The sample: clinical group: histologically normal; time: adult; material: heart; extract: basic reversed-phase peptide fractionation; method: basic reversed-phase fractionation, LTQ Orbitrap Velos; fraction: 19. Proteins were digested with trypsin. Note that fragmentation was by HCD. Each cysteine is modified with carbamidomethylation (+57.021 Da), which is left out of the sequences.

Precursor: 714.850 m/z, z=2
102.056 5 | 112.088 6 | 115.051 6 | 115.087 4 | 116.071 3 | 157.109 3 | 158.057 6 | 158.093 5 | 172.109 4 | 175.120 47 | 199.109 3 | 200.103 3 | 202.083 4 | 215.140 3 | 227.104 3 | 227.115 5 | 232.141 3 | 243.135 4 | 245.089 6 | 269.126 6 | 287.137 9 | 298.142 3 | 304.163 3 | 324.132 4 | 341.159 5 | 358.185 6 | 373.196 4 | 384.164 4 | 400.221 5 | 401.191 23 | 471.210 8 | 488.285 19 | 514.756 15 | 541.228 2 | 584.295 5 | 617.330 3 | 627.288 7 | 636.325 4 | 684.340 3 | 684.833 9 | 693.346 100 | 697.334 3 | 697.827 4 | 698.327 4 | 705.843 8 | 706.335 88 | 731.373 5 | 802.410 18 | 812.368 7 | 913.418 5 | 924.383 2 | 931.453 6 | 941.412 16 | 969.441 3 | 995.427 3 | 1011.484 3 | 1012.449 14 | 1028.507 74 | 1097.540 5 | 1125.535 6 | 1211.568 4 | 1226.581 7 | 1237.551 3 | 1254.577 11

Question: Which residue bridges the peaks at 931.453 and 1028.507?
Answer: The gap comes to 97.054. The residue that fits is proline (P), residue mass 97.053.

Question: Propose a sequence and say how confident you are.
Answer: (carb)-NSRPEANEALER [99%]

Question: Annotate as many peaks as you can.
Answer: 706.335 is precursor-NH3^2 | 1028.507 is y9 | 175.120 is y1 | 401.191 is b3 | 488.285 is y4 | 802.410 is y7 | 941.412 is b8 | 514.756 is y9^2 | 1012.449 is b9 | 1254.577 is b11 | 287.137 is y2-NH3 | 705.843 is precursor-H2O^2 | 471.210 is b8^2 | 812.368 is b7 | 627.288 is b5 | 1226.581 is a11 | 112.088 is imm R-NH3 | 158.057 is b1 | 1125.535 is b10 | 931.453 is y8 | 245.089 is b2 | 731.373 is y6 | 158.093 is y1-NH3 | 584.295 is y10-NH3^2 | 913.418 is a8 | 1097.540 is a10 | 102.056 is imm E | 400.221 is y3-NH3 | 243.135 is internal LE | 384.164 is b3-NH3 | 698.327 is b6 | 636.325 is y11^2 | 373.196 is a3 | 199.109 is internal PE-CO | 227.104 is internal PE | 304.163 is y2 | 1237.551 is b11-NH3 | 215.140 is internal LE-CO | 298.142 is internal PEA | 995.427 is b9-NH3 | 617.330 is y5 | 157.109 is y1-H2O | 1011.484 is y9-NH3 | 924.383 is b8-NH3 | 541.228 is internal PEANE

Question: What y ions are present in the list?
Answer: y1, y2, y4, y5, y6, y7, y8, y9 and y11.

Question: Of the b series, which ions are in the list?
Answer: b1, b2, b3, b5, b6, b7, b8, b9, b10 and b11.

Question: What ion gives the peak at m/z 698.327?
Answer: The ion at m/z 698.327 is b6, corresponding to the first 6 residues (NSRPEA), charge 1+.

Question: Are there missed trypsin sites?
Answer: No, none.